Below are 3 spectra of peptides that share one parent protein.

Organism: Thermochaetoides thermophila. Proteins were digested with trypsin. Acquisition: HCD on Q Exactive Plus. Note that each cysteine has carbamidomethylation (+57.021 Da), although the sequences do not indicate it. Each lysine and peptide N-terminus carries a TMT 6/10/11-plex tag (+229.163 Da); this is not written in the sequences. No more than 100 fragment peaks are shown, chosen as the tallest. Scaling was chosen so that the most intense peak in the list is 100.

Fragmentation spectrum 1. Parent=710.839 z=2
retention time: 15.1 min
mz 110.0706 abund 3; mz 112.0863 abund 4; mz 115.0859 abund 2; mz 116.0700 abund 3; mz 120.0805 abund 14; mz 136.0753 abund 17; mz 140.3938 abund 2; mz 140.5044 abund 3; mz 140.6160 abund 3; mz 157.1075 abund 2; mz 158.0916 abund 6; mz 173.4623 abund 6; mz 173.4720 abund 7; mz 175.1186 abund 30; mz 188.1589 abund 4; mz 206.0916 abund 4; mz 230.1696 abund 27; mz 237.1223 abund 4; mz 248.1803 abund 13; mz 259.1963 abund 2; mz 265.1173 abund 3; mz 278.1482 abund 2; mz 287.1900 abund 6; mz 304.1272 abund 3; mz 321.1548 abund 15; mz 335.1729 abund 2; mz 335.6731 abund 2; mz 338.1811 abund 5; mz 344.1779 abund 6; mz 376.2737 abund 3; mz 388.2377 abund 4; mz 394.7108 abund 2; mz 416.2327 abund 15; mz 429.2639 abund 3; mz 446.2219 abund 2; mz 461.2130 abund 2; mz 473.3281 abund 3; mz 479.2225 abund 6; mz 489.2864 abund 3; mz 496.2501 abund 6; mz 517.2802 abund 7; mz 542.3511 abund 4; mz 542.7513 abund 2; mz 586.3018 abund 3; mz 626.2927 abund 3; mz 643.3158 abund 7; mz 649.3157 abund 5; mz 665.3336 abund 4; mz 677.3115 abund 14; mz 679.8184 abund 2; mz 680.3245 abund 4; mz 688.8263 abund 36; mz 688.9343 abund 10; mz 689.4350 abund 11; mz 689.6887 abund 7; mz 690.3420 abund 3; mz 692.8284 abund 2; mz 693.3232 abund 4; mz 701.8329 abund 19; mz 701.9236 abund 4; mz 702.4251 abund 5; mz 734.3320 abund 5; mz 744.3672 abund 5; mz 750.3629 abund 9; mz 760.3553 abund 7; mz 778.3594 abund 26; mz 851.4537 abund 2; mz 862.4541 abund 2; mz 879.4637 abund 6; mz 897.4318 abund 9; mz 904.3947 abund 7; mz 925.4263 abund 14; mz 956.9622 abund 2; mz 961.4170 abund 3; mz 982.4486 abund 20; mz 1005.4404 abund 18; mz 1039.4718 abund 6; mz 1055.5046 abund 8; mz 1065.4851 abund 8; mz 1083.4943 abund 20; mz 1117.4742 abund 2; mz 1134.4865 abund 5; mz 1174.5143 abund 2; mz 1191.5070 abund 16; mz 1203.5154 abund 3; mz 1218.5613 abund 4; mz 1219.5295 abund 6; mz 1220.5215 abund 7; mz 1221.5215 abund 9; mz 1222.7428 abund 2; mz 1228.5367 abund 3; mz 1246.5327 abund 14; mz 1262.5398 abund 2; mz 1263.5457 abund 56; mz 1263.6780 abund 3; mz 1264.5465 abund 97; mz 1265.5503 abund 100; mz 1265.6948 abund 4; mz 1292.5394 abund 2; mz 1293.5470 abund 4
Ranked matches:
1) GETCTFGTYR | 99%
Annotation: 112.0863 (immonium R-NH3), 120.0805 (immonium F), 136.0753 (immonium Y), 157.1075 (y1-H2O), 158.0916 (y1-NH3), 175.1186 (y1), 230.1696 (cleaved tag), 259.1963 (a1), 287.1900 (b1), 321.1548 (y2-NH3), 338.1811 (y2), 388.2377 (a2), 416.2327 (b2), 479.2225 (y4-NH3), 489.2864 (a3), 496.2501 (y4), 517.2802 (b3), 626.2927 (y5-NH3), 643.3158 (y5), 649.3157 (a4), 677.3115 (b4), 701.8329 (prec-H2O 2+), 744.3672 (y6), 750.3629 (a5), 778.3594 (b5), 897.4318 (a6), 904.3947 (y7), 925.4263 (b6), 982.4486 (b7), 1005.4404 (y8), 1055.5046 (a8), 1065.4851 (b8-H2O), 1083.4943 (b8), 1134.4865 (y9), 1228.5367 (b9-H2O)

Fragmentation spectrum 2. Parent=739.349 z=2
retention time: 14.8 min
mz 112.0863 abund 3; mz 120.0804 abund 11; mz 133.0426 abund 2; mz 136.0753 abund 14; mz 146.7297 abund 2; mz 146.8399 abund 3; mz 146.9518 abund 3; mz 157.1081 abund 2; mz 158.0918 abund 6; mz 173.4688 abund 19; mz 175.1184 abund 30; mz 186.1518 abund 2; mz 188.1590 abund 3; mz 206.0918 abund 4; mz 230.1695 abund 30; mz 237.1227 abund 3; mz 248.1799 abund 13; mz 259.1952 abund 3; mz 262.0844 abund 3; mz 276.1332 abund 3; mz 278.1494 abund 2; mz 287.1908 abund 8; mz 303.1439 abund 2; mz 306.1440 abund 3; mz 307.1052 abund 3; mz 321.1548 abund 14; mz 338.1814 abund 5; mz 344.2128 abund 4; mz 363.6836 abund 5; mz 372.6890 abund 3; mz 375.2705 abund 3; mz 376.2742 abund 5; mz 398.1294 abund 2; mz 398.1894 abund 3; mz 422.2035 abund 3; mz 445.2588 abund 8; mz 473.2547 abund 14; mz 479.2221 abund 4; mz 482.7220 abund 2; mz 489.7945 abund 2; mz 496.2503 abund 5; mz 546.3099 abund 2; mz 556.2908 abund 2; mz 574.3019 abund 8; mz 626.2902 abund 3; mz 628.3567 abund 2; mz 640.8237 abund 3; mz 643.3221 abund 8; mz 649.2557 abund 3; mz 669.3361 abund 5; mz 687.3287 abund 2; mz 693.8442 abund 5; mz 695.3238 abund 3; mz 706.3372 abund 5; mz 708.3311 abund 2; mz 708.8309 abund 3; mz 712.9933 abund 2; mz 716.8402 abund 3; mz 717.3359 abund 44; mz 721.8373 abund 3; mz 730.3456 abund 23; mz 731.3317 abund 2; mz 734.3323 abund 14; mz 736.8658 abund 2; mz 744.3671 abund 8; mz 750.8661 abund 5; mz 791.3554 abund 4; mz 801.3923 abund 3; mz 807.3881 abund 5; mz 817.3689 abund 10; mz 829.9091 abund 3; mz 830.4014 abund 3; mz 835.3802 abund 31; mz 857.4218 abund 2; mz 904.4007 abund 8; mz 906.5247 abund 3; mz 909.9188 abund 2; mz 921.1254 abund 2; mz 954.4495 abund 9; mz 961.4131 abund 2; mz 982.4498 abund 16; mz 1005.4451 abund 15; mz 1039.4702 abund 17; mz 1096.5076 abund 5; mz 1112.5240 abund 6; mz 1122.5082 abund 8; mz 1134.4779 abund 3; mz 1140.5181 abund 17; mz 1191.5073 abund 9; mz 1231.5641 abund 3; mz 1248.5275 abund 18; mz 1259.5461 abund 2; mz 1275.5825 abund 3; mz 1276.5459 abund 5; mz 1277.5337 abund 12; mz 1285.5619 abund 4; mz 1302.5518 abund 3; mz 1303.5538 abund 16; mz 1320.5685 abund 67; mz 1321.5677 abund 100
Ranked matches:
1) GGETCTFGTYR | 99%
Annotation: 112.0863 (immonium R-NH3), 120.0804 (immonium F), 133.0426 (immonium C(cam)), 136.0753 (immonium Y), 157.1081 (y1-H2O), 158.0918 (y1-NH3), 175.1184 (y1), 230.1695 (cleaved tag), 259.1952 (a1), 262.0844 (internal TC), 287.1908 (b1), 306.1440 (internal TFG), 321.1548 (y2-NH3), 338.1814 (y2), 344.2128 (b2), 363.6836 (y6-H2O 2+), 372.6890 (y6 2+), 422.2035 (y3-NH3), 445.2588 (a3), 473.2547 (b3), 479.2221 (y4-NH3), 496.2503 (y4), 546.3099 (a4), 556.2908 (b4-H2O), 574.3019 (b4), 626.2902 (y5-NH3), 643.3221 (y5), 706.3372 (a5), 730.3456 (prec-H2O 2+), 734.3323 (b5), 744.3671 (y6), 807.3881 (a6), 817.3689 (b6-H2O), 835.3802 (b6), 904.4007 (y7), 954.4495 (a7), 982.4498 (b7), 1005.4451 (y8), 1039.4702 (b8), 1112.5240 (a9), 1122.5082 (b9-H2O), 1134.4779 (y9), 1140.5181 (b9), 1191.5073 (y10), 1285.5619 (b10-H2O)

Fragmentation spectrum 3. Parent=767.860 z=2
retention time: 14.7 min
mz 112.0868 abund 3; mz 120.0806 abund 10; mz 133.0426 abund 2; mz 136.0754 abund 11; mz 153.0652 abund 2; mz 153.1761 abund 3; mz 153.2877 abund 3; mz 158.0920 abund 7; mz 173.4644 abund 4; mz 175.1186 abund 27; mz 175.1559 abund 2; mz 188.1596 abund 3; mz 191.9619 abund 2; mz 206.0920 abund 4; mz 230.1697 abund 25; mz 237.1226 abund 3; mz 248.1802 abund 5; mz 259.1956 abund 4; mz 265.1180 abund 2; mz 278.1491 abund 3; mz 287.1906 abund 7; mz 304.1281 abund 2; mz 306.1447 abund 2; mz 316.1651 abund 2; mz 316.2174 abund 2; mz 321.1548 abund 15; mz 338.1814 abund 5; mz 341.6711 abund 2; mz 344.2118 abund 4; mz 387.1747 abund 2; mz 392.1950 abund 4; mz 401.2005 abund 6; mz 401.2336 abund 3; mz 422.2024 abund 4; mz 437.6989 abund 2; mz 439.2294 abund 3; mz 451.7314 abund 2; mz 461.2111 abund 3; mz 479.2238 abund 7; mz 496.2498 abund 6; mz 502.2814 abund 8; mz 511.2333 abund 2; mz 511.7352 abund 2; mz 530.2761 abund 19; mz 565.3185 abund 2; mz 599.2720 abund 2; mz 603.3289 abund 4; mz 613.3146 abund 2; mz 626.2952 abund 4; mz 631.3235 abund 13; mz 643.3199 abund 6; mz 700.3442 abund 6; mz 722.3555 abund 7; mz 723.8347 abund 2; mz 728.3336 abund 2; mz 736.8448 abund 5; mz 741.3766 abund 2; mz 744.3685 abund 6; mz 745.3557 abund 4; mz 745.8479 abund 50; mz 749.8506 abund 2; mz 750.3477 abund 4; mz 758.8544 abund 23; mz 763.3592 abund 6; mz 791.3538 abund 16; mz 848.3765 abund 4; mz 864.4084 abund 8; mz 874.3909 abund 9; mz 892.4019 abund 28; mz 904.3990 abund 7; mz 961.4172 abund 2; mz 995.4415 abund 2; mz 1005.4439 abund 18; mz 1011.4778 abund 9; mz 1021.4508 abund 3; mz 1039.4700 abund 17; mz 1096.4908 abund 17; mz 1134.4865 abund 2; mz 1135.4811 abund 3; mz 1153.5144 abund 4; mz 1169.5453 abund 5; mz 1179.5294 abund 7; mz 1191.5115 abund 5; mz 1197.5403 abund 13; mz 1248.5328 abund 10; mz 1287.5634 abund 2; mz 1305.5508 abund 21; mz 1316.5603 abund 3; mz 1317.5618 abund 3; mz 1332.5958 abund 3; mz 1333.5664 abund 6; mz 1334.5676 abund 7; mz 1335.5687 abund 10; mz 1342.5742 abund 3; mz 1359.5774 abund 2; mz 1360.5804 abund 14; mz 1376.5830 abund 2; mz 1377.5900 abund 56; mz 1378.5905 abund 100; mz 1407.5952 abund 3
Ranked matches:
1) GGGETCTFGTYR | 99%
Annotation: 112.0868 (immonium R-NH3), 120.0806 (immonium F), 133.0426 (immonium C(cam)), 136.0754 (immonium Y), 158.0920 (y1-NH3), 175.1186 (y1), 230.1697 (cleaved tag), 237.1226 (internal TY-CO), 259.1956 (a1), 265.1180 (internal TY), 287.1906 (b1), 306.1447 (internal TFG), 316.2174 (a2), 321.1548 (y2-NH3), 338.1814 (y2), 344.2118 (b2), 401.2336 (b3), 422.2024 (y3-NH3), 439.2294 (y3), 479.2238 (y4-NH3), 496.2498 (y4), 502.2814 (a4), 530.2761 (b4), 603.3289 (a5), 613.3146 (b5-H2O), 626.2952 (y5-NH3), 631.3235 (b5), 643.3199 (y5), 744.3685 (y6), 758.8544 (prec-H2O 2+), 763.3592 (a6), 791.3538 (b6), 864.4084 (a7), 874.3909 (b7-H2O), 892.4019 (b7), 904.3990 (y7), 1005.4439 (y8), 1011.4778 (a8), 1021.4508 (b8-H2O), 1039.4700 (b8), 1096.4908 (b9), 1134.4865 (y9), 1135.4811 (y9 iso1), 1169.5453 (a10), 1179.5294 (b10-H2O), 1191.5115 (y10), 1197.5403 (b10), 1248.5328 (y11)

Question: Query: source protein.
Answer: C3H1-type domain-containing protein (CTHT_0018490, G0S2U2, Chaetomium thermophilum).

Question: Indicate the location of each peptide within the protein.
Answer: GGGETCTFGTYR (32-43), GGETCTFGTYR (33-43), GETCTFGTYR (34-43).

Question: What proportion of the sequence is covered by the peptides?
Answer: 12 of 162 residues, which is 7%.